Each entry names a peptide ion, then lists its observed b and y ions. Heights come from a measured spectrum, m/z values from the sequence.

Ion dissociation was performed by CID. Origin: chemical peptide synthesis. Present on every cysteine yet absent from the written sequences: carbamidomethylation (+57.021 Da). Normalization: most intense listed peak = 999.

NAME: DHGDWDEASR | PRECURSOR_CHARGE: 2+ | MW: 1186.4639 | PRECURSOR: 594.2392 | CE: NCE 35
m/z | Height | label
175.119 | 13 | y1
253.093 | 451 | b2
262.151 | 14 | y2
289.132 | 2 | y5++
306.114 | 1 | b5++
310.115 | 66 | b3
333.188 | 80 | y3
363.628 | 2 | b6++
382.172 | 2 | y6++
425.142 | 123 | b4
439.686 | 3 | y7++
462.231 | 241 | y4
468.196 | 2 | y8++
507.183 | 15 | b9++
536.726 | 409 | y9++
577.258 | 636 | y5
611.221 | 49 | b5
726.248 | 139 | b6
763.337 | 288 | y6
855.290 | 56 | b7
878.364 | 170 | y7
926.328 | 25 | b8
935.385 | 999 | y8
1013.360 | 42 | b9
1072.444 | 1 | y9

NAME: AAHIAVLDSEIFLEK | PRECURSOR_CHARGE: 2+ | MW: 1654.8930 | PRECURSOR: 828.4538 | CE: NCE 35
m/z | Height | label
276.155 | 25 | y2
280.140 | 183 | b3
389.239 | 57 | y3
393.224 | 211 | b4
396.224 | 2 | b8++
464.262 | 286 | b5
490.750 | 2 | y8++
504.261 | 7 | b10++
536.308 | 169 | y4
547.292 | 4 | y9++
560.803 | 15 | b11++
563.330 | 471 | b6
632.345 | 10 | y11++
634.338 | 26 | b12++
649.392 | 120 | y5
676.414 | 397 | b7
688.887 | 11 | y12++
690.880 | 22 | b13++
755.401 | 40 | b14++
757.417 | 664 | y13++
778.435 | 70 | y6
791.441 | 194 | b8
792.935 | 65 | y14++
865.467 | 285 | y7
878.473 | 46 | b9
980.494 | 586 | y8
1007.516 | 76 | b10
1093.578 | 850 | y9
1120.600 | 213 | b11
1192.646 | 594 | y10
1263.683 | 999 | y11
1267.668 | 124 | b12
1376.767 | 274 | y12
1380.752 | 81 | b13
1509.795 | 71 | b14
1513.826 | 1 | y13

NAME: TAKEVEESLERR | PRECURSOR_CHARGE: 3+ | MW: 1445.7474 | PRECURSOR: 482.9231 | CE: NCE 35
m/z | Height | label
166.114 | 58 | y2++
173.092 | 54 | b2
175.119 | 48 | y1
265.153 | 5 | b5++
287.177 | 3 | y4++
301.187 | 10 | b3
329.674 | 13 | b6++
330.693 | 229 | y5++
394.195 | 9 | b7++
395.214 | 182 | y6++
430.230 | 61 | b4
459.736 | 84 | y7++
494.253 | 7 | b9++
509.270 | 219 | y8++
529.298 | 16 | b5
558.775 | 1 | b10++
573.791 | 736 | y9++
636.825 | 29 | b11++
637.839 | 999 | y10++
658.341 | 33 | b6
660.379 | 15 | y5
673.357 | 72 | y11++
787.383 | 18 | b7
789.421 | 12 | y6
874.415 | 2 | b8
987.499 | 1 | b9
1116.542 | 11 | b10

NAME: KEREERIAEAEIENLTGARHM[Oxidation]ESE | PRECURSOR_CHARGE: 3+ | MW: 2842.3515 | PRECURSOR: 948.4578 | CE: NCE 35
m/z | Height | label
272.148 | 3 | b4++
364.135 | 17 | y3
414.246 | 117 | b3
414.720 | 117 | b6++
438.187 | 4 | y7++
471.262 | 35 | b7++
506.780 | 62 | b8++
511.170 | 20 | y4
517.222 | 19 | y9++
543.289 | 267 | b4
571.302 | 420 | b9++
573.764 | 18 | y10++
606.820 | 74 | b10++
648.229 | 131 | y5
671.341 | 752 | b11++
672.331 | 354 | b5
695.307 | 16 | y12++
727.884 | 176 | b12++
751.849 | 27 | y13++
792.405 | 999 | b13++
804.331 | 56 | y6
816.370 | 16 | y14++
828.432 | 99 | b6
849.426 | 731 | b14++
851.889 | 96 | y15++
875.368 | 244 | y7
905.968 | 800 | b15++
916.410 | 431 | y16++
932.389 | 185 | y8
956.492 | 54 | b16++
985.003 | 112 | b17++
1008.471 | 45 | y18++
1012.553 | 77 | b8
1020.521 | 145 | b18++
1033.437 | 164 | y9
1086.521 | 216 | y19++
1098.572 | 350 | b19++
1141.596 | 90 | b9
1146.521 | 89 | y10
1151.042 | 347 | y20++
1167.101 | 34 | b20++
1212.633 | 20 | b10
1215.564 | 82 | y21++
1240.619 | 17 | b21++
1260.564 | 220 | y11
1293.614 | 41 | y22++
1341.676 | 23 | b11
1348.656 | 7 | b23++
1358.136 | 15 | y23++
1389.606 | 54 | y12
1454.760 | 3 | b12
1502.690 | 75 | y13
1583.802 | 11 | b13
1631.733 | 15 | y14
1697.845 | 3 | b14
1702.770 | 80 | y15
1810.929 | 1 | b15
1831.813 | 5 | y16
1902.850 | 13 | y17